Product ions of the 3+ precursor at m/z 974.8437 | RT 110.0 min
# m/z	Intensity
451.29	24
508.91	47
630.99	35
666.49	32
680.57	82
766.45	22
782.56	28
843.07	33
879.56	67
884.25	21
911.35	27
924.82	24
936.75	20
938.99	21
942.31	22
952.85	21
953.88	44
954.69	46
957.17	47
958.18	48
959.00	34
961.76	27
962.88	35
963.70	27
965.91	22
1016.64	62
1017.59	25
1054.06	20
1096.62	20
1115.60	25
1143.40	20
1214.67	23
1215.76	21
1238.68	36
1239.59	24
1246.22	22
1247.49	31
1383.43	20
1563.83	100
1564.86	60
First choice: (tmtpro)-EFANIHPFVPLDQAQGYQQLFR
Est. probability: 90%
Mods: a TMTpro tag on the N-terminus
Formula: C130[13C]7H201N33[15N]2O36
Monoisotopic mass: 2921.5149 Da
Cleavages seen: 7 of 21
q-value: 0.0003
Protein: Glycine dehydrogenase (decarboxylating), mitochondrial (GLDC, P23378)
Position in protein: 575-596
Neutral mass: 2921.509 Da
Residues the ladder does not order: E1-N4, P7-F8, P10-D12, Q13-A14, Q15-R22
Peak assignments: 1563.83 y13, 680.57 b9^2+, 879.56 b5, 1016.64 b6, 1564.86 y13 isotope, 508.91 b6^2+, 953.88 y16^2+, 1238.68 y10, 630.99 b8^2+, 843.07 b12^2+, 782.56 y13^2+, 1017.59 b6 isotope, 1239.59 y10 isotope, 766.45 b4, 942.31 b14^2+, 1096.62 b7-NH3

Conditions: Species sampled: Homo sapiens. Experimental condition: strain: HEK293T; material: cultured cells; extract: AHA-labelled newly synthesized proteins, streptavidin enrichment. Digestion protease: trypsin. Spectra from Orbitrap Fusion Lumos, fragmentation method CID. MS2 resolution: low (0.5 m/z tolerance).